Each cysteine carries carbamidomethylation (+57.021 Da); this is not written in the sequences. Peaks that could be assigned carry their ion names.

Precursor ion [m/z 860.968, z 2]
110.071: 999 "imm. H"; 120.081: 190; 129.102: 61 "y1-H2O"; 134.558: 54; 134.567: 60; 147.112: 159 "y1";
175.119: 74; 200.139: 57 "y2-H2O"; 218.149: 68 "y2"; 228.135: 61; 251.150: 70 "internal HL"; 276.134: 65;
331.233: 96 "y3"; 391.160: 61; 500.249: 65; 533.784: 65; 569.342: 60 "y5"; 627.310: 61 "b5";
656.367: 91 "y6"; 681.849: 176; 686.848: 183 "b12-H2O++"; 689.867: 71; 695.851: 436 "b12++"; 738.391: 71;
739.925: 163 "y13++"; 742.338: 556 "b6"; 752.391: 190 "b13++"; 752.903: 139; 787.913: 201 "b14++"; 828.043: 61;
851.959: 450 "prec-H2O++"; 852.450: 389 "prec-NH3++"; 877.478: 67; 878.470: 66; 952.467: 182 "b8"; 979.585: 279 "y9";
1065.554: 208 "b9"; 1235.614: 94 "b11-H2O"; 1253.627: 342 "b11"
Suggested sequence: (+42.01)-AELRDDPIISTHLAK
Assignment confidence: 0.75
Other possibilities: none found
Neutral mass: 1719.921 Da

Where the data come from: Organism of origin: Homo sapiens. The study screens for proteins that interact with the proteasome in human HCT116 cells. Cells with an endogenous PSMD6-EGFP-3xFLAG knock-in and untagged wild-type cells were formaldehyde cross-linked, and proteasome complexes were affinity-purified with anti-FLAG beads for LC-MS/MS, with wild type as the background control. Experimental condition: strain: HCT116; material: cells; genotype: PSMD6-EGFP-3xFLAG knock-in (homozygous); treatment: formaldehyde cross-linking 0.2%; extract: anti-FLAG pull-down, FLAG peptide elution. The protease used was trypsin. Acquisition details: instrument Q Exactive, fragmentation HCD.